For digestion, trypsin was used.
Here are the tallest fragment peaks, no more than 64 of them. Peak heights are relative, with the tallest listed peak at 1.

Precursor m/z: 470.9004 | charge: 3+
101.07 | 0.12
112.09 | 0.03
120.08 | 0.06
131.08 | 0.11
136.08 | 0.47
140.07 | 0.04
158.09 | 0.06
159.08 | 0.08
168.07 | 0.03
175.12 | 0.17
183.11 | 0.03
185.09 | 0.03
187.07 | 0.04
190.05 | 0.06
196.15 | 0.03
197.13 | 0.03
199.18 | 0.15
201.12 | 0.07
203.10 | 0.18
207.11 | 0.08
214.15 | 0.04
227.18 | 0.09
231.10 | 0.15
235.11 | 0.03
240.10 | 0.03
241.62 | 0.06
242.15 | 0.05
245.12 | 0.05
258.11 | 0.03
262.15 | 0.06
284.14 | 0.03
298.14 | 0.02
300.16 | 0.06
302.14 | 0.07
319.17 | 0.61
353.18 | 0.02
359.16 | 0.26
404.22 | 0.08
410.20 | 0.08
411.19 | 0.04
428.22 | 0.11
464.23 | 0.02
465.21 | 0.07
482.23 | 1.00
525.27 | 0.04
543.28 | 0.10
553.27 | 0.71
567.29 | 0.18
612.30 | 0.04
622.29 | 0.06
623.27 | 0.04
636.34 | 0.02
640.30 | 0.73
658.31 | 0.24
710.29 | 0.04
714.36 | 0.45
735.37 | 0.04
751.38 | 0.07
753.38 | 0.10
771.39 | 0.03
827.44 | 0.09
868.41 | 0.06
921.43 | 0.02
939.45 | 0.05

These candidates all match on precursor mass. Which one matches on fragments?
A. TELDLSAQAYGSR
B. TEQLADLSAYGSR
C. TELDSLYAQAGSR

Option: B; peptide: TEQLADLSAYGSR. b and y ions matched: 7 for A, 15 for B and 4 for C.

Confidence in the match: 0.99
Assignments:
imm. Q 101.07
imm. R-NH3 112.09
SA-CO internal 131.08
imm. Y 136.08
y(1)-NH3 158.09
SA internal 159.08
y(1) 175.12
LS-H2O internal 183.11
AD internal 187.07
LS internal 201.12
a(2) 203.10
AY-CO internal 207.11
QL-CO internal 214.15
b(2) 231.10
AY internal 235.11
EQ-H2O internal 240.10
y(4)++ 241.62
QL internal 242.15
y(2)-NH3 245.12
EQ internal 258.11
y(2) 262.15
LAD internal 300.16
y(3)-NH3 302.14
y(3) 319.17
b(3) 359.16
QLAD internal 428.22
y(4)-H2O 464.23
y(4)-NH3 465.21
y(4) 482.23
b(5)-H2O 525.27
b(5) 543.28
y(5) 553.27
y(6)-H2O 622.29
y(6) 640.30
b(6) 658.31
y(7)-H2O 735.37
y(7) 753.38
b(7) 771.39
y(8) 868.41
y(9) 939.45
Further peaks fit a co-eluting peptide: ILFYAASR (2+), giving b(2) 227.18, y(4) 404.22, y(5) 567.29, y(6) 714.36, y(7) 827.44